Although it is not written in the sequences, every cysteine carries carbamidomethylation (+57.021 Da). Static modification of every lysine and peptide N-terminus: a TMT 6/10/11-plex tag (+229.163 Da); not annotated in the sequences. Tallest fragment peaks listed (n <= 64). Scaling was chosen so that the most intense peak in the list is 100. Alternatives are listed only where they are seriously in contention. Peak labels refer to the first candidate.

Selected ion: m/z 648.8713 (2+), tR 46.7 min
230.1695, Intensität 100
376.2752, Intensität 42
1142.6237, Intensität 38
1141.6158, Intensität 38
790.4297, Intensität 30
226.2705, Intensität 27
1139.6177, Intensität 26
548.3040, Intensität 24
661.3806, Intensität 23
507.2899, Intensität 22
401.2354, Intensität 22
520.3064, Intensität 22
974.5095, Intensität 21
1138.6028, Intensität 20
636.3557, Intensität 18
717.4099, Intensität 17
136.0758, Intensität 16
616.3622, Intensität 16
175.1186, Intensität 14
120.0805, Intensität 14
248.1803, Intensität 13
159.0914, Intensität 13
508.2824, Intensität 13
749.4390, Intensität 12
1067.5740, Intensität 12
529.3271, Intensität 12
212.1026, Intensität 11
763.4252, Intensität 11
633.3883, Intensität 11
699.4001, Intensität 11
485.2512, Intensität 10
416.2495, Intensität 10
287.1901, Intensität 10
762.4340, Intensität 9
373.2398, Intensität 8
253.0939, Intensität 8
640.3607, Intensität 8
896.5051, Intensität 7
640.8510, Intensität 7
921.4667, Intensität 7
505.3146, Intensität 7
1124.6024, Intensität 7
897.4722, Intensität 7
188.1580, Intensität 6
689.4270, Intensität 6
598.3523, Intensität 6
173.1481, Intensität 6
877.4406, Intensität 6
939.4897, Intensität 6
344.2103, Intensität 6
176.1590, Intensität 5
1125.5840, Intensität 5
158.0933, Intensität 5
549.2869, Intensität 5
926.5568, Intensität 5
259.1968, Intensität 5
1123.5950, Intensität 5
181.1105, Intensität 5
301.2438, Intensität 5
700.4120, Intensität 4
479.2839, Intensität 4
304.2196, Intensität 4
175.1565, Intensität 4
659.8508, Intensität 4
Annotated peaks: 120.0805 = imm(F); 230.1695 = tag ion; 259.1968 = a1; 287.1901 = b1; 373.2398 = a2; 376.2752 = y1; 401.2354 = b2; 520.3064 = a3; 548.3040 = b3; 633.3883 = a4; 636.3557 = y3; 640.3607 = p-17^2; 661.3806 = b4; 749.4390 = y4; 762.4340 = a5; 790.4297 = b5; 896.5051 = y5; 921.4667 = b6
Putative IDs:
  GNFLEMK (99%)
Elemental formula: C53[13C]8H99N11[15N]2O15S | Precursor mass error: -2.5 ppm | Protein's organism: Homo sapiens | Observed mass: 1295.728 Da | Stretches of unproven order: none

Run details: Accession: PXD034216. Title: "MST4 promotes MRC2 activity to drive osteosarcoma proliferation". Sampled organism(s): Homo sapiens. The sample: strain: SaOS-2; material: osteosarcoma cells; tmt mix: MST4 overexpression and empty vector control, three replicates each. Peptides were generated by digestion with trypsin. Recorded with HCD fragmentation (instrument: Orbitrap Fusion).